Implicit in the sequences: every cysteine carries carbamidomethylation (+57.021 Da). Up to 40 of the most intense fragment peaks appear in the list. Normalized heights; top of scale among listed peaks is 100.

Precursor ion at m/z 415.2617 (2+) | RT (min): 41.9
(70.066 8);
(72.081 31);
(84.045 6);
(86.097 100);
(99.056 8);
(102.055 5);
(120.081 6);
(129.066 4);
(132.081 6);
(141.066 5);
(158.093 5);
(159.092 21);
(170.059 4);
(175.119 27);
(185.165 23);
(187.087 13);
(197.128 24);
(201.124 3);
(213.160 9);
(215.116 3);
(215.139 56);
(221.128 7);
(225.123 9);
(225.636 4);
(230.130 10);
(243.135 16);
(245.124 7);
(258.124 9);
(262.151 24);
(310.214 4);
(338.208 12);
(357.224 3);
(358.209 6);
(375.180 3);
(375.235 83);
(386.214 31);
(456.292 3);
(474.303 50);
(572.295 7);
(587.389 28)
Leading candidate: ELLVLSR
Confidence: 99%
Modifications: none
Monoisotopic mass: 828.5069 Da
Explained intensity: 74%
Cleavages seen: 5 of 6
Observed mass: 828.509 Da
Order not fixed by the main ion series: E1-L2
Peak annotations:
m/z 175.119: y1
m/z 262.151: y2
m/z 375.235: y3
m/z 474.303: y4
m/z 587.389: y5
m/z 243.135: b2
m/z 158.093: y1-NH3
m/z 245.124: y2-NH3
m/z 357.224: y3-H2O
m/z 358.209: y3-NH3
m/z 456.292: y4-H2O
m/z 225.123: b2-H2O
m/z 338.208: b3-H2O
m/z 102.055: a1
m/z 215.139: a2
m/z 185.165: internal LV-CO
m/z 201.124: internal LS
m/z 213.160: internal LV
m/z 72.081: immonium V
m/z 84.045: immonium E-H2O
m/z 86.097: immonium L/I

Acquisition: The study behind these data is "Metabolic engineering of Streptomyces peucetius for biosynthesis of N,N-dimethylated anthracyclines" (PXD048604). Sample: Streptomyces peucetius subsp. caesius. The peptides come from proteins digested with trypsin. Run on Q Exactive HF, fragmented with HCD.